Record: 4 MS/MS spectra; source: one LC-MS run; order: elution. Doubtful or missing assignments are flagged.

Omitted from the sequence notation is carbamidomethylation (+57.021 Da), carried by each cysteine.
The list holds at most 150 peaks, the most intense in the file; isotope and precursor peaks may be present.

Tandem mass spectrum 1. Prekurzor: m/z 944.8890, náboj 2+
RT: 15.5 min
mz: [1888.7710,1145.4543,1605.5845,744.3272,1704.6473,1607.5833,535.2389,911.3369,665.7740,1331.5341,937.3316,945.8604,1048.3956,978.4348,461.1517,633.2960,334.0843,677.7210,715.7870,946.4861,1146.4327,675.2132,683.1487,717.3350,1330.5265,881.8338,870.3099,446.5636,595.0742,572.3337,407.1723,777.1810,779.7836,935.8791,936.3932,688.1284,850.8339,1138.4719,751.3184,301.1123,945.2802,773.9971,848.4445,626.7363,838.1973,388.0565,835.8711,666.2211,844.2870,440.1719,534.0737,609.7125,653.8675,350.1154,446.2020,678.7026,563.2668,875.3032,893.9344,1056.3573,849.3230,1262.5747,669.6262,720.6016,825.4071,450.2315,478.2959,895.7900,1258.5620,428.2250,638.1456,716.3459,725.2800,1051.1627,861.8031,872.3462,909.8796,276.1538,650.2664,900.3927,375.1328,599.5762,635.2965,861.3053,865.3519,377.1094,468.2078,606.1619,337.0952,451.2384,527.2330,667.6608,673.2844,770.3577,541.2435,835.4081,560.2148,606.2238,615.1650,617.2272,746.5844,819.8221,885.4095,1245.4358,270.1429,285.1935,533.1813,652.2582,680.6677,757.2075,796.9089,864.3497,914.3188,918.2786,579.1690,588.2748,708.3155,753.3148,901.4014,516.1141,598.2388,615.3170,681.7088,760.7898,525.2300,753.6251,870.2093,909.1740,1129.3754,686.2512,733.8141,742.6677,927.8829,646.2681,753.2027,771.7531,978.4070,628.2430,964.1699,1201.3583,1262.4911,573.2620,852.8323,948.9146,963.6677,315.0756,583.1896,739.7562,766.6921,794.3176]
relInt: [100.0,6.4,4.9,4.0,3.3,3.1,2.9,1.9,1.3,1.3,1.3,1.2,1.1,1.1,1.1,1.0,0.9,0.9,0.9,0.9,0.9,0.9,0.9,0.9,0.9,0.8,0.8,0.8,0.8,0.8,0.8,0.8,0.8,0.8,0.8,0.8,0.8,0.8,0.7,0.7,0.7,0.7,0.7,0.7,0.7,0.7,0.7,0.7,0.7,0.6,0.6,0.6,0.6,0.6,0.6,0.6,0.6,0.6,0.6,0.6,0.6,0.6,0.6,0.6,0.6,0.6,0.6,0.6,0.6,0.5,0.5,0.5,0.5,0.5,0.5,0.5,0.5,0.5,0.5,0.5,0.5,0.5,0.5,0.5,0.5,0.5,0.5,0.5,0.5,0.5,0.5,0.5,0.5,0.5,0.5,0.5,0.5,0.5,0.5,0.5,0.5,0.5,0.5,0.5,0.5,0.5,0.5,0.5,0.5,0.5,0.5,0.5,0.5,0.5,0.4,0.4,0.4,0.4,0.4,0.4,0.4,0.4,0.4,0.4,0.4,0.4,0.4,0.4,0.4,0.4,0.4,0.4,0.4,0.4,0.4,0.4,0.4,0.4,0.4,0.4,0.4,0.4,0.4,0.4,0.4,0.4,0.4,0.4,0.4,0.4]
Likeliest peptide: ALVCDGQPHCTDGSDEK 0.90
Elemental formula: C74H117N23O31S2
Precursor mass error: -4.9 ppm
Matched intensity: 65%
Identified fragments:
276.1538	y2
301.1123	internal DGQ
375.1328	internal VCD
377.1094	internal CTD
535.2389	y5
541.2435	b5-H2O
628.2430	y11-H2O++
650.2664	y6
665.7740	y12++
744.3272	b7
751.3184	y7
852.8323	y15++
911.3369	y8
935.8791	p-H2O++
936.3932	p-NH3++
978.4348	b9
1048.3956	y9
1138.4719	b10
1145.4543	y10
1330.5265	y12
1331.5341	y12 isotope
1605.5845	y14
1704.6473	y15
1888.7710	p

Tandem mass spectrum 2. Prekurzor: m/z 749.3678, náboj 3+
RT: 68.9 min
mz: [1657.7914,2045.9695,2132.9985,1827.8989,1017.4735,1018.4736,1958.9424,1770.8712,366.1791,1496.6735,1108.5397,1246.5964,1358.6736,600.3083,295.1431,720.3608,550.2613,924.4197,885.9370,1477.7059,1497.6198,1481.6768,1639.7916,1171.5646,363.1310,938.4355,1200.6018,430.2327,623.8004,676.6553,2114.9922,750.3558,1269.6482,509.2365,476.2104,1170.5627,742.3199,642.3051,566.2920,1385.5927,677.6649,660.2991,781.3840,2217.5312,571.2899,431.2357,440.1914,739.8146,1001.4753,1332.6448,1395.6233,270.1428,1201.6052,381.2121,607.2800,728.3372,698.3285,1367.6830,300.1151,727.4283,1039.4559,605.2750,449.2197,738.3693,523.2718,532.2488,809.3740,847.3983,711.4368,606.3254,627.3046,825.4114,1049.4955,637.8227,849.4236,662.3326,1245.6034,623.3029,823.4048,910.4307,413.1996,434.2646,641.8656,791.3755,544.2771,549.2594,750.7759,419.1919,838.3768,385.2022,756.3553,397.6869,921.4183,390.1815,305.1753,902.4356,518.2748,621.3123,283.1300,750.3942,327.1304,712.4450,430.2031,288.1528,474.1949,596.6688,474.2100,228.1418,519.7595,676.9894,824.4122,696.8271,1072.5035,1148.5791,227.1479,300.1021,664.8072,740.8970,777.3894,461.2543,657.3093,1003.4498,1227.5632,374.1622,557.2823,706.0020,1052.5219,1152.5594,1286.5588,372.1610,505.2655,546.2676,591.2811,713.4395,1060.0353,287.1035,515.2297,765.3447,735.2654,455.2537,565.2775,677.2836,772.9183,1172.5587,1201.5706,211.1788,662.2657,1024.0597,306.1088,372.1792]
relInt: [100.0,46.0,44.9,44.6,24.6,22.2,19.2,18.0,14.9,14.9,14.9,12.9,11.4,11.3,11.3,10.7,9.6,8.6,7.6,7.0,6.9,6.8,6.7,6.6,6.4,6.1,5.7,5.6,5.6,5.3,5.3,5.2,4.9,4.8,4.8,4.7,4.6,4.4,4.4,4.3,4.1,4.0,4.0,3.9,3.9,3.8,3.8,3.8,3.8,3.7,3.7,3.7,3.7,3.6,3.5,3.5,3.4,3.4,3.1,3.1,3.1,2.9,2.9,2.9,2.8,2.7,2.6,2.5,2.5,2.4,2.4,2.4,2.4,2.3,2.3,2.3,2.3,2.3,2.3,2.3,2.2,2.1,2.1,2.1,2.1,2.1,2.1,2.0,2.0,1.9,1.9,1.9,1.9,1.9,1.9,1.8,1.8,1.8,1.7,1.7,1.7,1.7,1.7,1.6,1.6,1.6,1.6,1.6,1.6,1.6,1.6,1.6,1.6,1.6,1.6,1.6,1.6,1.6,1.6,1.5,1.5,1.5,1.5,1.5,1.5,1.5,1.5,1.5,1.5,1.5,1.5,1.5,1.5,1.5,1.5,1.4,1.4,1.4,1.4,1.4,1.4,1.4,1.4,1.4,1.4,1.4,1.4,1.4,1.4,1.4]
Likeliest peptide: ISSMGLPSDLHGIDAAYSFHK 0.99
Elemental formula: C100H152N26O31S
Precursor mass error: -1.0 ppm
Matched intensity: 49%
Identified fragments:
270.1428	b3-H2O
288.1528	b3
306.1088	internal SSM
363.1310	internal SSMG
366.1791	internal DLH
413.1996	internal LPSD
419.1919	b4
476.2104	b5
518.2748	y4
546.2676	y10-NH3++
550.2613	internal PSDLH
571.2899	b6-H2O
607.2800	internal PSDLHG
623.3029	y11++
823.4048	y7
824.4122	y7 isotope
885.9370	y16++
921.4183	y8-NH3
938.4355	y8
1108.5397	y10
1245.6034	y11
1358.6736	y12
1639.7916	y15-H2O
1657.7914	y15
1770.8712	y16
1827.8989	y17
1958.9424	y18
2045.9695	y19
2114.9922	y20-H2O
2132.9985	y20

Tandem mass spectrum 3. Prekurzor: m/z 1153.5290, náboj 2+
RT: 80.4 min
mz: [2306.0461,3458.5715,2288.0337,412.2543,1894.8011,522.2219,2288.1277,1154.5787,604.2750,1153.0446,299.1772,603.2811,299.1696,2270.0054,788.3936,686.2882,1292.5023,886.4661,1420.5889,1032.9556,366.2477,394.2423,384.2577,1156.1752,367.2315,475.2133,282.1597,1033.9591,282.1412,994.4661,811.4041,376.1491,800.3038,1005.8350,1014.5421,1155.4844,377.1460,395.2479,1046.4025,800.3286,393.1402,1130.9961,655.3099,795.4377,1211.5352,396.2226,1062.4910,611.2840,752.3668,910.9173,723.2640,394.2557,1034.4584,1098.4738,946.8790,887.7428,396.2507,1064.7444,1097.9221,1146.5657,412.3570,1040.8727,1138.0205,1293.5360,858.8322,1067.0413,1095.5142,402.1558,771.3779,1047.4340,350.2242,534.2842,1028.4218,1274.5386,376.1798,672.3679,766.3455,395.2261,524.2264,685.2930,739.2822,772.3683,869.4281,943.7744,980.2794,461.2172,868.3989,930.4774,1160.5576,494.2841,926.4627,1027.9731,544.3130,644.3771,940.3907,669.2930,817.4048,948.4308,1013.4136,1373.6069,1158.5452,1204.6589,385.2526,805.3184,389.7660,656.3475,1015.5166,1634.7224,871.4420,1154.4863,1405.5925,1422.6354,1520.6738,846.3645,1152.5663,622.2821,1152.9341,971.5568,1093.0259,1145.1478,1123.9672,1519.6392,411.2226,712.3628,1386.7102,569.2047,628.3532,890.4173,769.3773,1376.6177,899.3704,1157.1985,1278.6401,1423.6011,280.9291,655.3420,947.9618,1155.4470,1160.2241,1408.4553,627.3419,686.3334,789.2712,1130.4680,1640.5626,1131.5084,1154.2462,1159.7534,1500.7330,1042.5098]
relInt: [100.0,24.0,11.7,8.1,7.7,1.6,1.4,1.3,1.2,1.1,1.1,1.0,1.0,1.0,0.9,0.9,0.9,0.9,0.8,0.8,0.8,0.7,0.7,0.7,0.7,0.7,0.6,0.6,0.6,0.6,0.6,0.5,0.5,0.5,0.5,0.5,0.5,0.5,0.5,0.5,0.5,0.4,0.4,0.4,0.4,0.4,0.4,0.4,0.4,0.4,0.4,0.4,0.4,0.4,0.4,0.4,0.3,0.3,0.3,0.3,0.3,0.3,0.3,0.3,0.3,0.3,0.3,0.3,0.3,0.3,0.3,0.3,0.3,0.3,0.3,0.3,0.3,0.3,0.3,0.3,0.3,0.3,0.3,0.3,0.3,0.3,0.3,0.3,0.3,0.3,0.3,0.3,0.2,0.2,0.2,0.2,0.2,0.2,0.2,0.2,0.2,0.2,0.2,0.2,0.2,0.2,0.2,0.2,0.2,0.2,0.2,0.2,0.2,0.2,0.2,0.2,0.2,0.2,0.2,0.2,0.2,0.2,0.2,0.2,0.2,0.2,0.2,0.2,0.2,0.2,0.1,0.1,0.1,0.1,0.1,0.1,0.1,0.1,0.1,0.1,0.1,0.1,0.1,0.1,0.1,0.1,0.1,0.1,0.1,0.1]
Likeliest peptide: QIGIPYDVQYTDIDYMEDK 0.60
Identified fragments:
282.1412	b3-NH3
299.1696	b3
384.2577	a4
394.2423	b4-H2O
395.2261	b4-NH3
412.2543	b4
522.2219	y4
644.3771	a6
655.3420	b6-NH3
672.3679	b6
685.2930	y5
769.3773	b7-H2O
800.3038	y6
869.4281	b8-NH3
886.4661	b8
899.3704	y14++
1014.5421	b9
1028.4218	y8
1032.9556	y17++
1160.5576	b10-NH3
1274.5386	y10-H2O
1278.6401	b11
1376.6177	b12-NH3
1420.5889	y11
1519.6392	y12
1894.8011	y15
2306.0461	p

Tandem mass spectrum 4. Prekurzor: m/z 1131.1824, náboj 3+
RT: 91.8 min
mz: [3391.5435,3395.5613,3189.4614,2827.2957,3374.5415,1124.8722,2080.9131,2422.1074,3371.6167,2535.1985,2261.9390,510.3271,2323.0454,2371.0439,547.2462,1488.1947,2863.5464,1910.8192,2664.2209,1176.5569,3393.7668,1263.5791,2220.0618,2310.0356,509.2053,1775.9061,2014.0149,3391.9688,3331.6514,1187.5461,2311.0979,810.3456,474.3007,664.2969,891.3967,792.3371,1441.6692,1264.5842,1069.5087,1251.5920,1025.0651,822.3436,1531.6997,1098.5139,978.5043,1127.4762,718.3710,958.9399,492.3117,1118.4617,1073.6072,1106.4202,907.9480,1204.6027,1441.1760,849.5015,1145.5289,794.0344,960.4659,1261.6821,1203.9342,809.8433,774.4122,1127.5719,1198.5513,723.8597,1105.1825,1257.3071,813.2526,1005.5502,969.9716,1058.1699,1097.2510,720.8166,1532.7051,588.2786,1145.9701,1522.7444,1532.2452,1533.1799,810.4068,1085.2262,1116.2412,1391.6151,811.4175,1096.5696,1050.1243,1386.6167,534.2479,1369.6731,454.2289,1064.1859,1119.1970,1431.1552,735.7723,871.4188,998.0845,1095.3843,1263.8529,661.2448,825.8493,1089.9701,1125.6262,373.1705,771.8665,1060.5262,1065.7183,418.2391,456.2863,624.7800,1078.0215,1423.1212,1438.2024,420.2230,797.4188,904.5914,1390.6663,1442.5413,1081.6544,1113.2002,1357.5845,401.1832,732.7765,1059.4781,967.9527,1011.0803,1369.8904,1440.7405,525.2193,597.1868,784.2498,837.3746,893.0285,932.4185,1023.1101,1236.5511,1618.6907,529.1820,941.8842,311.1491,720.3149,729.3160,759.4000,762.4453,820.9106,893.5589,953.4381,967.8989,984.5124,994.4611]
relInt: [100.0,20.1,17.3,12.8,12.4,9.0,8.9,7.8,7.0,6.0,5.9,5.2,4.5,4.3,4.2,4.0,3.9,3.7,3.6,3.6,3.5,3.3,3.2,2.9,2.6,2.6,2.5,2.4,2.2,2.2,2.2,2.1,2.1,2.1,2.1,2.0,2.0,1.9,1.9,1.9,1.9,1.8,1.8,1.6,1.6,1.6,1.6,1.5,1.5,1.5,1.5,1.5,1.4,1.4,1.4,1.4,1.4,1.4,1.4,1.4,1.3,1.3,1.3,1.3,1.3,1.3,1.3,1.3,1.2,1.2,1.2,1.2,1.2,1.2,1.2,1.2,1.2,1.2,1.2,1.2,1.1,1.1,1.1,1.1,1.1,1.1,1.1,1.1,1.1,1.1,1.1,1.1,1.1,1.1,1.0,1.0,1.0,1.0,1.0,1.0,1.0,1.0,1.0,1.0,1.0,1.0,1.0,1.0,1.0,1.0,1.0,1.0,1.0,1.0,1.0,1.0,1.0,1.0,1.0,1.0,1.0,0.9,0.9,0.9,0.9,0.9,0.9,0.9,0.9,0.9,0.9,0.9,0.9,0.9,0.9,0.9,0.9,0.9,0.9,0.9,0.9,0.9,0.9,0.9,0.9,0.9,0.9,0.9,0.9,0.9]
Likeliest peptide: TTQSFYELVELGIHGVCQSSYTVEEDSNAK 0.90
Elemental formula: C146H223N37O54S
Precursor mass error: -9.1 ppm
Matched intensity: 44%
Identified fragments:
534.2479	y5
547.2462	b5-H2O
720.3149	y13-H2O++
720.8166	y13-NH3++
729.3160	y13++
792.3371	y7
891.3967	y8
953.4381	b8-NH3
967.9527	b17++
1069.5087	b9
1198.5513	b10
1910.8192	y17
2080.9131	y19
2323.0454	y21
2422.1074	y22
2535.1985	y23
2664.2209	y24
2827.2957	y25
3189.4614	y28
3391.5435	p

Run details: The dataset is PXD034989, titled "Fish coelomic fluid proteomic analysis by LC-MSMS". Cleavage enzyme: trypsin. The instrument in this experiment was timsTOF Pro.